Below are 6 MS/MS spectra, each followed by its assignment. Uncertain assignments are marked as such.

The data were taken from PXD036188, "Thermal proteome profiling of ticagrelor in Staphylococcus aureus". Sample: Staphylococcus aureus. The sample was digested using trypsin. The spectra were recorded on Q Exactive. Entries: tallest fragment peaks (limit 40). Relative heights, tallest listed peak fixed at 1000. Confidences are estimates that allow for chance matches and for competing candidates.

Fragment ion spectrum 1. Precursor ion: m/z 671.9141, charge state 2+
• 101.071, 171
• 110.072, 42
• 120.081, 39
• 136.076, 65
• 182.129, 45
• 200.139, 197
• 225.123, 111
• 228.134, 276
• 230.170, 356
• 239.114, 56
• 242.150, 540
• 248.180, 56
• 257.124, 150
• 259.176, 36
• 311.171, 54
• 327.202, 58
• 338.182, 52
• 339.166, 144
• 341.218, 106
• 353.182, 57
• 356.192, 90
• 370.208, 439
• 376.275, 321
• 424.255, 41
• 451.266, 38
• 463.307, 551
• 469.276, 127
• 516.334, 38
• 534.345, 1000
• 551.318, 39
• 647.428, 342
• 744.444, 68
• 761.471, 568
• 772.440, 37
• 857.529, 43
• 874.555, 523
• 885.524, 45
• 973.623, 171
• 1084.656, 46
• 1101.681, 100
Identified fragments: y3 = 534.345; y5 = 761.471; y2 = 463.307; b2 = 242.150; y6 = 874.555; b3 = 370.208; tag ion = 230.170; y4 = 647.428; y1 = 376.275; int QV = 228.134; int QV-28 = 200.139; imm Q = 101.071; y7 = 973.623; int QQ = 257.124; b4 = 469.276; b2-17 = 225.123; int QVL = 341.218; y8 = 1101.681; int QQV = 356.192; y5-17 = 744.444; int VLN = 327.202; b3-17 = 353.182; y8-17 = 1084.656; y6-17 = 857.529; b4-18 = 451.266; y3-18 = 516.334
Proposed sequence: IQQVLNIASK(+229.16) (99%)
Matched intensity: 90% | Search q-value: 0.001 | Organism: Staphylococcus aureus

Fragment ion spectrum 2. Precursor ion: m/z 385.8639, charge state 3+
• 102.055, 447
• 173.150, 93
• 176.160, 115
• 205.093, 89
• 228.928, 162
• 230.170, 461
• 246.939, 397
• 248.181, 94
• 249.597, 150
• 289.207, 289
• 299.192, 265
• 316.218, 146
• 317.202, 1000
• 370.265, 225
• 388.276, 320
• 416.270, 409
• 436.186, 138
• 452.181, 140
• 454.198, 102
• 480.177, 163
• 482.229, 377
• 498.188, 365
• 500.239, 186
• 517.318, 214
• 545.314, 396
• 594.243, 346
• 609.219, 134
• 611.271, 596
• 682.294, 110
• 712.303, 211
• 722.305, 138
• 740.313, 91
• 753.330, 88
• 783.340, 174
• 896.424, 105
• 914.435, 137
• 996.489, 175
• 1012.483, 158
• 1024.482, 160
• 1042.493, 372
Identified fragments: b1 = 317.202; y5 = 611.271; tag ion = 230.170; imm E = 102.055; b2 = 416.270; b3 = 545.314; y5-17 = 594.243; a2 = 388.276; a1 = 289.207; a3 = 517.318; b4 = 712.303; a7 = 996.489; b5 = 783.340; int E(+37.95)ALQ = 480.177; b7 = 1024.482; y6-18 = 722.305; b6 = 896.424; y6 = 740.313
Proposed sequence: (+229.16)-SVEEALQL with a calcium ion in place of two protons (+37.947 Da); the site is not settled (90%)
Organism: Staphylococcus aureus

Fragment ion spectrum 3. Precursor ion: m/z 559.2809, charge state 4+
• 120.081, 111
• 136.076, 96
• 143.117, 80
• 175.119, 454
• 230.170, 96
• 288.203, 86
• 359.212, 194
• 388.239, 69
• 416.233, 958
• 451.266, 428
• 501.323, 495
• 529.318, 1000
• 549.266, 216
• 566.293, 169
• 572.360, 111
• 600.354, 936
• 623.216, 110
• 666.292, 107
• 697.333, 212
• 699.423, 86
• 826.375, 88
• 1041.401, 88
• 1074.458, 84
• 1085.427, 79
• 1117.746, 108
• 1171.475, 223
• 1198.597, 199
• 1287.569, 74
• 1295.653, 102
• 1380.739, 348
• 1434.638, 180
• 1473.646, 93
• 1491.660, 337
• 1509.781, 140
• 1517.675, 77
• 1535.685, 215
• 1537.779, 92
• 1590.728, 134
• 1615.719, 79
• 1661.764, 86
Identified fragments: nothing assigned
Proposed sequence: no confident match

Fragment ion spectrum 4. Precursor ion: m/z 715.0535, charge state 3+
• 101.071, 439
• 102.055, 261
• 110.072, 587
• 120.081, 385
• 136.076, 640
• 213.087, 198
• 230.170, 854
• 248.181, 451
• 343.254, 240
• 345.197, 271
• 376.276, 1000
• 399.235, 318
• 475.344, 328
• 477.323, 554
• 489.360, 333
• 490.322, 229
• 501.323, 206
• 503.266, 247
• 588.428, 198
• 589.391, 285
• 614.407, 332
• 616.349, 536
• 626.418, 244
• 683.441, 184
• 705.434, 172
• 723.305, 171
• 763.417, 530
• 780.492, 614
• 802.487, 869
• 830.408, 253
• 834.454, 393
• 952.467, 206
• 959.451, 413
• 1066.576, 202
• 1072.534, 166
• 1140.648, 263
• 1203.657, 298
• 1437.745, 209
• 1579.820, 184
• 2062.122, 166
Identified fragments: y1 = 376.276; tag ion = 230.170; imm Y = 136.076; y5 = 780.492; imm H = 110.072; imm Q = 101.071; b6 = 959.451; y2 = 489.360; b1 = 345.197; imm E = 102.055; b5 = 830.408; y3 = 626.418; y4 = 683.441; b7 = 1072.534
Proposed sequence: (+229.16)-N(+0.98)QIEDELQYPGHIK(+229.16) (99%)
Matched intensity: 43% | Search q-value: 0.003 | Organism: Staphylococcus aureus

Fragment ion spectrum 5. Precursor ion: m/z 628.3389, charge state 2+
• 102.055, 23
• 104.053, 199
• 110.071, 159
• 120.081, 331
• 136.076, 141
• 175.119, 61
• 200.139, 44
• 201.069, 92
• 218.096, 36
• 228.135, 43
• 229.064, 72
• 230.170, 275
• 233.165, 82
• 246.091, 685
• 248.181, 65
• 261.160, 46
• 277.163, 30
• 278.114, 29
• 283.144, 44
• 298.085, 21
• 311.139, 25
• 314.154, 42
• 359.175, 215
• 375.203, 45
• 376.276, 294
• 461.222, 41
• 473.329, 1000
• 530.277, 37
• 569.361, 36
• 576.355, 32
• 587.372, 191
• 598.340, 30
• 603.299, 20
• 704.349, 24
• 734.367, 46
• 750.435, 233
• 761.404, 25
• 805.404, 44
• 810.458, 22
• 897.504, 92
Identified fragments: y2 = 473.329; b2 = 246.091; imm F = 120.081; y1 = 376.276; tag ion = 230.170; y4 = 750.435; b3 = 359.175; imm M = 104.053; y3 = 587.372; imm Y = 136.076; y5 = 897.504; int LF-28 = 233.165; b2-17 = 229.064; int LF = 261.160; int NLF = 375.203; int FY-28 = 283.144; int NL-28 = 200.139; int NL = 228.135; y3-18 = 569.361; a2 = 218.096; int YN = 278.114; int FY = 311.139
Proposed sequence: MNLFYNPK(+229.16) (99%)
Matched intensity: 84% | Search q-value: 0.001

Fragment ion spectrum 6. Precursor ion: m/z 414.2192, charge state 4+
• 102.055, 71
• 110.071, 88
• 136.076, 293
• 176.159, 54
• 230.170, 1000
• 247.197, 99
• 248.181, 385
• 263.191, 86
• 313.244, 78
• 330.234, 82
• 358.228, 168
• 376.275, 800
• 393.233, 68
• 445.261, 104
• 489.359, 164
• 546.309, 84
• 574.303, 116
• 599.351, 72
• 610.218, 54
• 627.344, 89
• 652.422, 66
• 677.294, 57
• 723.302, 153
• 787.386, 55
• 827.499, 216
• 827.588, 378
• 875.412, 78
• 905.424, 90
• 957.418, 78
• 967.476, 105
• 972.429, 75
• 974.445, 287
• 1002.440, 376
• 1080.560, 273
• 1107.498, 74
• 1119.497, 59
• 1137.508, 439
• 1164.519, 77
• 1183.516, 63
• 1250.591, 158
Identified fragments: nothing assigned
Proposed sequence: no reliable match